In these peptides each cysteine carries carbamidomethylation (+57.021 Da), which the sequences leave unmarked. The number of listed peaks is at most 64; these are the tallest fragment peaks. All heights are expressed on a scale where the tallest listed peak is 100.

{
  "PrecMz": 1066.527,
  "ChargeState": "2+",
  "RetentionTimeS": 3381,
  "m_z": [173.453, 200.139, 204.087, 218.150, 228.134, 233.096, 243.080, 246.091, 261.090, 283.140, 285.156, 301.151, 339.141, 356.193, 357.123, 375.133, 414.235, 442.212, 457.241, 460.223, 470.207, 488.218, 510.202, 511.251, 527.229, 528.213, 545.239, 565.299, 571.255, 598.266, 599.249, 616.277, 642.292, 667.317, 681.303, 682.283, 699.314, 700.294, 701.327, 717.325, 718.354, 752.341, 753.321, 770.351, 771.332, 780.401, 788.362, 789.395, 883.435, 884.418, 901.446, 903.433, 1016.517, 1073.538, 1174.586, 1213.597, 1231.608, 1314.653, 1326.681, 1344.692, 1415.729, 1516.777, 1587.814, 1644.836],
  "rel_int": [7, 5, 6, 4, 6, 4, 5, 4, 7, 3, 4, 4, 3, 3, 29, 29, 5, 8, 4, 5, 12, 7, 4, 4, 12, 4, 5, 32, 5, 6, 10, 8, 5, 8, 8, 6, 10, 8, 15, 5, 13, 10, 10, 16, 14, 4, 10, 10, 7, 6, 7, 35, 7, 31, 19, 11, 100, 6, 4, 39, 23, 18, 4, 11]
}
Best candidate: EMNLGATAIGTGINAH[Oxidation]PSYAK
Posterior probability: 90%
PTMs: oxidation on H16; Molecular formula: C91H146N26O31S; Calculated monoisotopic mass: 2131.0368 Da; Explained intensity: 86%; Backbone bonds with an ion: 16 of 20; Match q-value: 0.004; Stretches of unproven order: E1-M2, P17-Y19, A20-K21
Assigned peaks: y12 (1231.608) | y13 (1344.692) | y8 (903.433) | y5 (565.299) | y10 (1073.538) | b3 (375.133) | b3-H2O (357.123) | y14 (1415.729) | y11 (1174.586) | y15 (1516.777) | b8-H2O (770.351) | y6-NH3 (701.327) | b8-NH3 (771.332) | y6 (718.354) | b4-H2O (470.207) | b5-H2O (527.229) | y17 (1644.836) | y12-H2O (1213.597) | b8 (788.362) | b6-NH3 (599.249) | y7 (789.395) | b7-H2O (699.314) | b6 (616.277) | b7-NH3 (700.294) | b2 (261.090) | y9 (1016.517) | b4 (488.218) | b9 (901.446) | b9-H2O (883.435) | b6-H2O (598.266) | internal NL (228.134) | b9-NH3 (884.418) | a4 (460.223) | b2-H2O (243.080) | b7 (717.325) | b5 (545.239) | y2-H2O (200.139) | y2 (218.150) | internal NLG (285.156) | y13-H2O (1326.681) | y16 (1587.814) | b5-NH3 (528.213) | internal MN (246.091) | internal GATA (301.151) | a2 (233.096) | internal NAH[Oxidation] (339.141) | internal NLGA (356.193)

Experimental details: The study's record names Sulfurospirillum multivorans and Sulfurospirillum cavolei NBRC 109482. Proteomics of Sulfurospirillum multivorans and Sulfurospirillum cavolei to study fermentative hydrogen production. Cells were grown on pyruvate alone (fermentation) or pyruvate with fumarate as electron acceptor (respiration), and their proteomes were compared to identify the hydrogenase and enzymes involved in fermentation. Sample details: material: cells; extract: crude extract, short SDS gel cleanup. The protease used was trypsin. Instrument and fragmentation method: Orbitrap Fusion, HCD.